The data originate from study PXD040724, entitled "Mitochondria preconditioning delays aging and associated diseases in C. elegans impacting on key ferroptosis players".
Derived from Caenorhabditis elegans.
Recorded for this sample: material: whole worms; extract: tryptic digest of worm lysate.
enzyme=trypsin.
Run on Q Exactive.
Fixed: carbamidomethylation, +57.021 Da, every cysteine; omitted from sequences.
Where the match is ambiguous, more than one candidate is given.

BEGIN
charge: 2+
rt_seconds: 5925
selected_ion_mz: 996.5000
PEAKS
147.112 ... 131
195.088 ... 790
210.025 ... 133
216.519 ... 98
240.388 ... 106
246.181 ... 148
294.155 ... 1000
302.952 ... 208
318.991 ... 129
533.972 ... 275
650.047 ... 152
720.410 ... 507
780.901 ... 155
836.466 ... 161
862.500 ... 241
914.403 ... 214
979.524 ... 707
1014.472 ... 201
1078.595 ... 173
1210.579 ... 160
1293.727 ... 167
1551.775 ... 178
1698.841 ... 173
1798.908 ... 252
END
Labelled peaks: 147.112 (y1), 195.088 (b2), 246.181 (y2), 294.155 (b3), 720.410 (y6), 914.403 (b8), 979.524 (y9), 1078.595 (y10), 1551.775 (y14), 1698.841 (y15)
Peptide: GHVFEESQVTGTPMFVVK [high, 90%]
Mods: none; Elemental formula: C90H138N22O27S; Explained intensity: 62%; Bond coverage: 8 of 17; Protein: Elongation factor 2 (eef-2, P29691); Protein positions: 762-779; Measured neutral mass: 1990.985 Da; Order not fixed by the main ion series: G1-H2, E5-Q8, T10-T12, P13-V16